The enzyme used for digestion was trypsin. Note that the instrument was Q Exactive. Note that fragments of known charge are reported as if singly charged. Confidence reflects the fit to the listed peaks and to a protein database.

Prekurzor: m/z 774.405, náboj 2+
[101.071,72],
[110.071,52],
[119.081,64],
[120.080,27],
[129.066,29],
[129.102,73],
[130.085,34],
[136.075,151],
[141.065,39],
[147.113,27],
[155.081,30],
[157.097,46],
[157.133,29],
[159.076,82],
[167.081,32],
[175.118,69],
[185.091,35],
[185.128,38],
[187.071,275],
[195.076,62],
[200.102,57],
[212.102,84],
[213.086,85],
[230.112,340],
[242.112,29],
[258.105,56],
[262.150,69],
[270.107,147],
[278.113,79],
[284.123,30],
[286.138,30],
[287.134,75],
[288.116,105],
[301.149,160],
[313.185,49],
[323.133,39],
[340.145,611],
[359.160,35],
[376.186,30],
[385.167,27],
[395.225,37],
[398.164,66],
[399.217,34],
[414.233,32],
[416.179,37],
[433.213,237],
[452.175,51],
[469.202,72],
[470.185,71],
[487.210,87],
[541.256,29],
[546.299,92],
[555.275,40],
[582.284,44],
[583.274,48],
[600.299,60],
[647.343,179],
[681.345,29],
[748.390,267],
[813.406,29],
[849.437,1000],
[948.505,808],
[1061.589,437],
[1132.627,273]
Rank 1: GETQALVTTTLGNSR
Chance of being right: 0.99
Elemental formula: C63H110N20O25 | Bond coverage: 12 of 14 | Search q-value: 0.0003 | Measured neutral mass: 1546.795 Da
Identified fragments: y(8) 849.44 | y(9) 948.51 | y(10) 1061.59 | TQ internal 230.11 | b(2) 187.07 | y(11) 1132.63 | y(7) 748.39 | y(4) 433.21 | y(6) 647.34 | TQA internal 301.15 | b(3)-H2O 270.11 | b(3) 288.12 | y(5) 546.30 | b(5) 487.21 | TQ-H2O internal 212.10 | a(2) 159.08 | imm(Q) 101.07 | b(5)-H2O 469.20 | b(5)-NH3 470.19 | y(2) 262.15 | y(1) 175.12 | b(4)-H2O 398.16 | b(6) 600.30 | QA internal 200.10 | QAL internal 313.19 | b(6)-NH3 583.27 | b(6)-H2O 582.28 | AL internal 185.13 | b(4) 416.18 | TQAL internal 414.23 | AL-CO internal 157.13